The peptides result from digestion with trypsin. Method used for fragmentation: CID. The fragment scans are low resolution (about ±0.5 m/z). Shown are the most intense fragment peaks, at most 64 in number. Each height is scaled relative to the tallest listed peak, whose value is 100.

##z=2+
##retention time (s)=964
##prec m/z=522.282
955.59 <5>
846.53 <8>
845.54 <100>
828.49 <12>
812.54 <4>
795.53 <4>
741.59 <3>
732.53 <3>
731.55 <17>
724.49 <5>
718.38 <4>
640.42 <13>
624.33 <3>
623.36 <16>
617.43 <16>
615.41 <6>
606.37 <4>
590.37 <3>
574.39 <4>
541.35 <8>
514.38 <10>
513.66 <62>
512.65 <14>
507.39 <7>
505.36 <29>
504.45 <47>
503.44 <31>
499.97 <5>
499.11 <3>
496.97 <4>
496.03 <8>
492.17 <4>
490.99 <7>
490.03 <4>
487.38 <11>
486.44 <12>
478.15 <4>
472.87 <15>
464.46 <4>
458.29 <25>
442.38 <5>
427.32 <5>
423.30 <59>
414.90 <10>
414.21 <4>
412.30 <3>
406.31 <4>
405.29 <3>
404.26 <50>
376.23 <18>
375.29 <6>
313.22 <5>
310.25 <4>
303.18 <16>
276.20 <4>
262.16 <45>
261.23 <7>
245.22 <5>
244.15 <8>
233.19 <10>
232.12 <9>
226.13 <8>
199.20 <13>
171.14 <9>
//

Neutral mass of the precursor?
Computed: 1042.549 Da. Method: (m/z − 1.00728) × 2.

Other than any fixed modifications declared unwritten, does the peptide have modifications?
Nope.

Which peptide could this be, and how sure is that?
VVNNNVTAGR
Posterior probability: 0.99

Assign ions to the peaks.
171.14 = a(2); 199.20 = b(2); 232.12 = y(2); 303.18 = y(3); 313.22 = b(3); 404.26 = y(4); 405.29 = y(4)+i; 423.30 = y(8)²⁺; 427.32 = b(4); 472.87 = y(9)²⁺; 503.44 = y(5); 513.66 = p-H2O²⁺; 541.35 = b(5); 617.43 = y(6); 623.36 = b(6)-NH3; 624.33 = b(6)-NH3+i; 640.42 = b(6); 724.49 = b(7)-NH3; 731.55 = y(7); 732.53 = y(7)+i; 741.59 = b(7); 795.53 = b(8)-NH3; 812.54 = b(8); 828.49 = y(8)-NH3; 845.54 = y(8); 846.53 = y(8)+i